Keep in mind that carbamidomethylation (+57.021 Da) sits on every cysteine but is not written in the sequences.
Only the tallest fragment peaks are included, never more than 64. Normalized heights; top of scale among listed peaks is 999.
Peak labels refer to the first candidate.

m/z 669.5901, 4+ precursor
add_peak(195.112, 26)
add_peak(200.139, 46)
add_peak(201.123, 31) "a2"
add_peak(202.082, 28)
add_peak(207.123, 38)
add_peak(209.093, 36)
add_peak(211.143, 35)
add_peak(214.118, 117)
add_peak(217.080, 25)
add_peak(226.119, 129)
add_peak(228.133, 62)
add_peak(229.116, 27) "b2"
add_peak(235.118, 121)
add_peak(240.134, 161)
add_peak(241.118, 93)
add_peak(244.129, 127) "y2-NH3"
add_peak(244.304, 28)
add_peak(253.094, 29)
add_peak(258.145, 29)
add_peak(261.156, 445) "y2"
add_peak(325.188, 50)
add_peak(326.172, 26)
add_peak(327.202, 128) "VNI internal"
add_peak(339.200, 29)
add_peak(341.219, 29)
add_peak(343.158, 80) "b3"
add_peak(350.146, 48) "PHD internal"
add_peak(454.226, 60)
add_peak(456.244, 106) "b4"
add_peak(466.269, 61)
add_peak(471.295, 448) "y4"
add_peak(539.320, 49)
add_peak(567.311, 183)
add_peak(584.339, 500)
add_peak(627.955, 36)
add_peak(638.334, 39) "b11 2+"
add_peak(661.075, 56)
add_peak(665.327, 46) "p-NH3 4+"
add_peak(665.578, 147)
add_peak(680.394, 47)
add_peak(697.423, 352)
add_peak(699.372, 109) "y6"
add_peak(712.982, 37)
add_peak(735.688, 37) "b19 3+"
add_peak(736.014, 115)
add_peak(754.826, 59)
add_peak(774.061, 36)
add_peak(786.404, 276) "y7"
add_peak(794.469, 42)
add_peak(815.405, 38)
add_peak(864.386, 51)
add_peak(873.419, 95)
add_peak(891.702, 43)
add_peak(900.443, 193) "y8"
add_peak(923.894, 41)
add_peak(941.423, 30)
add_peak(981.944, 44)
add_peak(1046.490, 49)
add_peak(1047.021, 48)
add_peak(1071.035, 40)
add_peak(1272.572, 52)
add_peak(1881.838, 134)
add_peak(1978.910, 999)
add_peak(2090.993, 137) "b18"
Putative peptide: EVNILPHDTQKDEQKNSNNPLNK
Posterior probability: 0.90
Also possible: none
Modified residues: none
Bonds covered: 10 of 22
Precursor neutral mass: 2674.331 Da

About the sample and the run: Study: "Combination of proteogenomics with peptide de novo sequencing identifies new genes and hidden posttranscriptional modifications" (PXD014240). The specimen is from Sordaria macrospora. Sample conditions: strain: R19027 (wild type); genotype: wild type; genome: PRJNA391581; material: mycelium; time: 7 days; medium: BMM liquid medium; method: trypsin digestion, pH 8. Digested with trypsin.